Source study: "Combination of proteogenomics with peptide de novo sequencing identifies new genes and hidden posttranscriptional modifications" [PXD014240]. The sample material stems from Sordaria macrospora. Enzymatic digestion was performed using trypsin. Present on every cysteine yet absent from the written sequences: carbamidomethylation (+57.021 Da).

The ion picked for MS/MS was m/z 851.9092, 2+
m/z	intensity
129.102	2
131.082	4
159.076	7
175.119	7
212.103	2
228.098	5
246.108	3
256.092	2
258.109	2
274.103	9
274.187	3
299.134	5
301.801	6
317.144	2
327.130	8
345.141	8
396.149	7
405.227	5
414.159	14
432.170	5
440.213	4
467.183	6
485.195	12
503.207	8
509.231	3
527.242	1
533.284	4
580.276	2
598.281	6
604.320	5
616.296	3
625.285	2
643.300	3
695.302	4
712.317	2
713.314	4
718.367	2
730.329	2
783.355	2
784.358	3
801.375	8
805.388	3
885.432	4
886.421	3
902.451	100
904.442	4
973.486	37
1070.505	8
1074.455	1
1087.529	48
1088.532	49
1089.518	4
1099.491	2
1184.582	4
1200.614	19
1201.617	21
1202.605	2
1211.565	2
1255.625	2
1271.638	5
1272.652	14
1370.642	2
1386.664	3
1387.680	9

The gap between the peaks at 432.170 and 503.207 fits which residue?
Observed 71.037, residue mass 71.037, matched to alanine (A).

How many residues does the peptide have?
17 residues in total.

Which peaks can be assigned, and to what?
[(175.119, "y1"), (274.187, "y2"), (405.227, "y3"), (533.284, "y4"), (604.320, "y5"), (718.367, "y6"), (805.388, "y7"), (902.451, "y8"), (973.486, "y9"), (1087.529, "y10"), (1200.614, "y11"), (1271.638, "y12"), (1386.664, "y13"), (159.076, "b2"), (246.108, "b3"), (317.144, "b4"), (432.170, "b5"), (503.207, "b6"), (616.296, "b7"), (730.329, "b8"), (801.375, "b9"), (1099.491, "b12"), (885.432, "y8-NH3"), (1070.505, "y10-NH3"), (228.098, "b3-H2O"), (299.134, "b4-H2O"), (414.159, "b5-H2O"), (485.195, "b6-H2O"), (598.281, "b7-H2O"), (712.317, "b8-H2O"), (713.314, "b8-NH3"), (783.355, "b9-H2O"), (784.358, "b9-NH3"), (131.082, "a2"), (256.092, "internal SAD-H2O"), (258.109, "internal ADA"), (274.103, "internal SAD"), (345.141, "internal ASAD"), (1088.532, "y10 M+1"), (1201.617, "y11 M+1")]

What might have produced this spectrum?
* SASADALNAPSNAQMVR, probability 99%

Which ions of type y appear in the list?
y1, y2, y3, y4, y5, y6, y7, y8, y9, y10, y11, y12 and y13.

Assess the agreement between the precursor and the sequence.
Computed m/z 851.9125, giving -3.9 ppm error.